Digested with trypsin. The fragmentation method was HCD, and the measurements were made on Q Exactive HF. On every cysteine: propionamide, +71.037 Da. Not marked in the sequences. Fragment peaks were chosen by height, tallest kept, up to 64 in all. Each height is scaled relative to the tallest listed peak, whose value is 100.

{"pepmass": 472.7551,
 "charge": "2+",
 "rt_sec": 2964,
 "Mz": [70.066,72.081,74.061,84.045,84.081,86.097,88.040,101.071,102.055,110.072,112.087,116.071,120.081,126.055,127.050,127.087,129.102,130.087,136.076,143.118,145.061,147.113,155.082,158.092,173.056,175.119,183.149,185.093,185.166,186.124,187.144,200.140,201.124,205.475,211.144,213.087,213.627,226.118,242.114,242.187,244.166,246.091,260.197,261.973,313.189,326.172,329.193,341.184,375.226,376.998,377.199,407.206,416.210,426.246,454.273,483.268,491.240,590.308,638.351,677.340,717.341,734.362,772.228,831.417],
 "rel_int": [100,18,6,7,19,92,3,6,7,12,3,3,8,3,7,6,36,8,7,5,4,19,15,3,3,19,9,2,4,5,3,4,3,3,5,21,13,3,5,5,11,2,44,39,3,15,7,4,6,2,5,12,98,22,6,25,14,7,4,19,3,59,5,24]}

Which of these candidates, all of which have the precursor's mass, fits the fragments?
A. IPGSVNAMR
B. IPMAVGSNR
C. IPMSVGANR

The peptide is IPGSVNAMR (A).

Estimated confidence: 99%
Fragment assignments: imm. P 70.066; imm. V 72.081; imm. L/I 86.097; imm. R-NH3 112.087; int(GS-H2O) 127.050; int(PG-CO) 127.087; int(GS) 145.061; int(PG) 155.082; y1-NH3+ 158.092; y1+ 175.119; a2+ 183.149; b2+ 211.144; int(PGS) 242.114; int(PGSV) 341.184; y3+ 377.199; y8-H2O++ 407.206; y8++ 416.210; y4+ 491.240; y5+ 590.308; y6+ 677.340; y7-NH3+ 717.341; y7+ 734.362; y8+ 831.417